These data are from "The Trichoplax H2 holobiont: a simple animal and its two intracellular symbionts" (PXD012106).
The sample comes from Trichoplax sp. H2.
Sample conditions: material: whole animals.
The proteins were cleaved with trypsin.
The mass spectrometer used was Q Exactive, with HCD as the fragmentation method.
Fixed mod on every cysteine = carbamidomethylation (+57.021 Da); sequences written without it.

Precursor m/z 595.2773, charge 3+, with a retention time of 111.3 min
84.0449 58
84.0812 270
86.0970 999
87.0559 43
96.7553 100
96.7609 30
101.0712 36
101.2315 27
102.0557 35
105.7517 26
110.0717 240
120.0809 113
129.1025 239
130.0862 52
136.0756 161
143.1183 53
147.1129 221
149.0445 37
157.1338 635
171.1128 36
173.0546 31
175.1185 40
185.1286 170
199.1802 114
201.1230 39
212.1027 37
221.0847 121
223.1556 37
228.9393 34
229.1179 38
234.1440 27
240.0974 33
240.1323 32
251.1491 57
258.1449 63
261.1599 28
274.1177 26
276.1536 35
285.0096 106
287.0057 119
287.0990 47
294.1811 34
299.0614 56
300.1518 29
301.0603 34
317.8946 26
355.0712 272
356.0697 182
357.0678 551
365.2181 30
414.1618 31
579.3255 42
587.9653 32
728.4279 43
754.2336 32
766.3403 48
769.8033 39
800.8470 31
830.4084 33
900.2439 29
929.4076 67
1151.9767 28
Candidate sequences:
- ALDGIDGNVYCSKDEK [strong, 90%]
Formula: C74H118N20O29S | Calculated mass: 1782.8094 Da | Explained intensity: 50% | Bond coverage: 6 of 15 | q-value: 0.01 | Measured neutral mass: 1782.810 Da
Assignments: y1 at 147.1129 | y2 at 276.1536 | y6 at 766.3403 | y7 at 929.4076 | b2 at 185.1286 | b3 at 300.1518 | y1-H2O at 129.1025 | y1-NH3 at 130.0862 | y2-H2O at 258.1449 | a2 at 157.1338 | int(DGN) at 287.0990 | imm(E-H2O) at 84.0449 | imm(K-NH3) at 84.0812 | imm(L/I) at 86.0970 | imm(N) at 87.0559 | imm(E) at 102.0557 | imm(Y) at 136.0756